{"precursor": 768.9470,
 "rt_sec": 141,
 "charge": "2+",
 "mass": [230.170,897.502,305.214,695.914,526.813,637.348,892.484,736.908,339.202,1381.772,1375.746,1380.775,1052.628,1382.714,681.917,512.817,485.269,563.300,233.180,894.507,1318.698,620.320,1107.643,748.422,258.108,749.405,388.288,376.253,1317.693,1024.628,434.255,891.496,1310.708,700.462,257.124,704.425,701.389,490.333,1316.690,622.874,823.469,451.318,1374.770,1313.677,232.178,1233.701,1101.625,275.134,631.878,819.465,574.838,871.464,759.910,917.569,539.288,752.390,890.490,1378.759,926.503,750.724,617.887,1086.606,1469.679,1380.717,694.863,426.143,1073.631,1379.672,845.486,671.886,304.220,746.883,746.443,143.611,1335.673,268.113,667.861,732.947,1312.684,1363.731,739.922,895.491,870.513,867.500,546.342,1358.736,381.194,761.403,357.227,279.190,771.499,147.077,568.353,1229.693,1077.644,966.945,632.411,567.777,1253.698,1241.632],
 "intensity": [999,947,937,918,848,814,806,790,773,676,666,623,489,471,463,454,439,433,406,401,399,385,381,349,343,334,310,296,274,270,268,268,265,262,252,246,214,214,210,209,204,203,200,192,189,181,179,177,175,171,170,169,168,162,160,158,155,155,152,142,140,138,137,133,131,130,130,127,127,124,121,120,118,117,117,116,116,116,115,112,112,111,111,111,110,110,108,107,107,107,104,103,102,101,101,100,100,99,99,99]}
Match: (+304.21)-EEGK(+304.21)PLQQ (confidence 95%)
Modifications: a TMTpro tag on the N-terminus and a TMTpro tag on K4
Chemical formula: C55[13C]14H115N13[15N]4O21
Precursor mass error: -0.7 ppm
Matched intensity: 24%
Cleavages seen: 6 of 7
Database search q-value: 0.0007
Species: Homo sapiens
Peptide ends: one end was not made by the enzyme
Fragment matches:
ion	m/z
y1	147.08
y2-H2O	257.12
y2-NH3	258.11
y2	275.13
intact tag	305.21
b1	434.26
y4	485.27
b4^2	526.81
b2	563.30
b3	620.32
b6-H2O^2	622.87
b6^2	631.88
b7^2	695.91
y5	917.57
a4	1024.63
b4	1052.63
y7-NH3	1086.61

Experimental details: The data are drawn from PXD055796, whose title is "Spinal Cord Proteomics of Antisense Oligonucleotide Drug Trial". Organism: Homo sapiens. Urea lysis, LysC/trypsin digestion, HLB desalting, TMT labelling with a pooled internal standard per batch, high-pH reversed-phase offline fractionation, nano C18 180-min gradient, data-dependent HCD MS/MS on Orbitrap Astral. The sample was digested using trypsin. MS instrument: Orbitrap Astral | fragmentation: HCD.